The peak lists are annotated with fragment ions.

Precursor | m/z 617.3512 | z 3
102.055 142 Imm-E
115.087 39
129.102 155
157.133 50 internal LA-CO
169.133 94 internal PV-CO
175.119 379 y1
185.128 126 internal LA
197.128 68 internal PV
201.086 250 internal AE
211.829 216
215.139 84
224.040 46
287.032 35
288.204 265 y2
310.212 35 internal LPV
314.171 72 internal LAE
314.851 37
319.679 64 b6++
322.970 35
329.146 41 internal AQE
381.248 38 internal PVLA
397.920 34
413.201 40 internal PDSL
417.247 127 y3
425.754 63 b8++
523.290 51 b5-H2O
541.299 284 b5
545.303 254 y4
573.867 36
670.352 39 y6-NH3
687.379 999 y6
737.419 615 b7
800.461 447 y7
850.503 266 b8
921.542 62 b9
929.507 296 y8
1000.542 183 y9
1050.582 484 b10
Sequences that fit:
1. KPDSLPVLAELAAQEIR 0.99
Theoretical neutral mass: 1849.0309 Da
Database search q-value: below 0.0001
Protein: Repressor Rok (rok, O34857)
Organism: Bacillus subtilis

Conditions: The biological source of the sample is Bacillus subtilis subsp. subtilis str. 168. Recorded for this sample: strain: 168. The proteins were cleaved with trypsin. The peptides were measured on Q Exactive.